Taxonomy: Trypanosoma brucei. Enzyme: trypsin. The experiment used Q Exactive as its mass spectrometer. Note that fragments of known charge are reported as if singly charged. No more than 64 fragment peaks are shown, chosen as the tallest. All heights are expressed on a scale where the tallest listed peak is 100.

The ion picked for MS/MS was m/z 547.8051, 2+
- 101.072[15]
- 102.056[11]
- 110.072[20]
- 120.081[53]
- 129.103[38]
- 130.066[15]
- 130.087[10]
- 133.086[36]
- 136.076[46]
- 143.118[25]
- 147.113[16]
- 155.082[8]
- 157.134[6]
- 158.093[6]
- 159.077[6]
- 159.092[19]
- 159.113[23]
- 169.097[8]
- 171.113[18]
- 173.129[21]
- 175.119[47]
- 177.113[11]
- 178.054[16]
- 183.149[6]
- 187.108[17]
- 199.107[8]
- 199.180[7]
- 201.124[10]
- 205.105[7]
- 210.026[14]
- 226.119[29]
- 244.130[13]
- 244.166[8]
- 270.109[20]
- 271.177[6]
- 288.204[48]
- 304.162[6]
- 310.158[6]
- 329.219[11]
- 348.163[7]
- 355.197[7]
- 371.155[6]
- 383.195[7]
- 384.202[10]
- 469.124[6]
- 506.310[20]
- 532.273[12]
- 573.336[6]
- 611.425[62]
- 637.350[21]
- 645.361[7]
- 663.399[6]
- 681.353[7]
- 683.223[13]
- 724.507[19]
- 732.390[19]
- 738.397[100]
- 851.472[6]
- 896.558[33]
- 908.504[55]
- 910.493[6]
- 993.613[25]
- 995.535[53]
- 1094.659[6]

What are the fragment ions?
{"y1+": 175.119, "y2+": 288.204, "y4+": 506.310, "y5+": 637.350, "y6+": 738.397, "y8+": 908.504, "y9+": 995.535, "b2+": 187.108, "b3+": 244.130, "y1-NH3+": 158.093, "y2-NH3+": 271.177, "b2-H2O+": 169.097, "b3-H2O+": 226.119, "a2+": 159.113, "int GI-CO": 143.118, "int GI": 171.113, "imm F": 120.081}

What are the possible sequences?
VSGITMFALR, 0.99